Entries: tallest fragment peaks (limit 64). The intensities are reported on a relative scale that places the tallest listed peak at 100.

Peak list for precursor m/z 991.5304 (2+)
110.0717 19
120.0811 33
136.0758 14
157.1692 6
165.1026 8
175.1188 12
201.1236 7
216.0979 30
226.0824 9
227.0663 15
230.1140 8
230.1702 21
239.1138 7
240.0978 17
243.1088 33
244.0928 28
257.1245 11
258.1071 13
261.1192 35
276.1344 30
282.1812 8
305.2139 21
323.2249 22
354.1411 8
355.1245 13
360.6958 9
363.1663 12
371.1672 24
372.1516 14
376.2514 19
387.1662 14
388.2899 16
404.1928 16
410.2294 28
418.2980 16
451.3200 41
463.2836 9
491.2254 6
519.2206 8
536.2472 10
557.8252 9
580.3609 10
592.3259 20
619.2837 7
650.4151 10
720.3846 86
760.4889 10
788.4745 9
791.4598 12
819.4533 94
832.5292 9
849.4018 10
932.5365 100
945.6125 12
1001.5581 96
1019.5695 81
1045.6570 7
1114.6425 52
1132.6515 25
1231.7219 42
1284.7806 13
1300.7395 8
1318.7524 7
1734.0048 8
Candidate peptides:
1. (+304.21)-ASEQVLSLVSQFQQN (confident)
Modified residues: a TMTpro tag on the N-terminus
Theoretical neutral mass: 1981.0441 Da
Mass error: +1.1 ppm
Share of listed intensity explained: 72%
Bonds covered: 12 of 14
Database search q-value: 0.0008
Source protein: Malonyl-CoA decarboxylase, mitochondrial (MLYCD, A0A9F2R1A9)
Position in protein: 376-390
Cleavage: one end was not made by the enzyme
Order taken from the database: F12-Q13, Q14-N15
Fragment matches:
110.0717 19 ?
120.0811 33 immonium F
136.0758 14 ?
157.1692 6 ?
165.1026 8 ?
175.1188 12 ?
201.1236 7 internal-LS
216.0979 30 internal-SQ
226.0824 9 ?
227.0663 15 ?
230.1140 8 internal-EQ-CO
230.1702 21 ?
239.1138 7 ?
240.0978 17 internal-EQ-H2O
243.1088 33 y2-H2O
244.0928 28 y2-NH3
257.1245 11 internal-QQ
258.1071 13 internal-EQ
261.1192 35 y2
276.1344 30 internal-QF
282.1812 8 ?
305.2139 21 cleaved tag
323.2249 22 ?
354.1411 8 ?
355.1245 13 ?
360.6958 9 ?
363.1663 12 internal-SQF
371.1672 24 y3-H2O
372.1516 14 y3-NH3
376.2514 19 b1
387.1662 14 ?
388.2899 16 ?
404.1928 16 internal-QFQ
410.2294 28 ?
418.2980 16 ?
451.3200 41 ?
463.2836 9 b2
491.2254 6 internal-SQFQ
519.2206 8 y4-NH3
536.2472 10 y4
557.8252 9 ?
580.3609 10 ?
592.3259 20 b3
619.2837 7 ?
650.4151 10 ?
720.3846 86 b4
760.4889 10 ?
788.4745 9 ?
791.4598 12 a5
819.4533 94 b5
832.5292 9 ?
849.4018 10 ?
932.5365 100 b6
945.6125 12 ?
1001.5581 96 b7-H2O
1019.5695 81 b7
1045.6570 7 ?
1114.6425 52 b8-H2O
1132.6515 25 b8
1231.7219 42 b9
1284.7806 13 ?
1300.7395 8 b10-H2O
1318.7524 7 b10
1734.0048 8 ?

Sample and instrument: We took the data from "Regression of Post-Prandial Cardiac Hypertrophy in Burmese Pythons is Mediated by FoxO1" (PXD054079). Sample organism: Python bivittatus. Ventricle lysed in SDS buffer, reduced/alkylated, SP3 digestion with Lys-C/trypsin, TMTpro 16-plex labelling, high-pH reversed-phase fractionation into 12 fractions, nano C18 LC on Q Exactive HF-X, HCD MS2 data-dependent top-15. Experimental condition: material: heart ventricle tissue; mixed: pooled feeding timepoints (TMT multiplex). Proteolysis: trypsin. Spectra from Q Exactive HF-X. Fragment peaks have been charge-reduced to 1+ wherever their charge could be determined.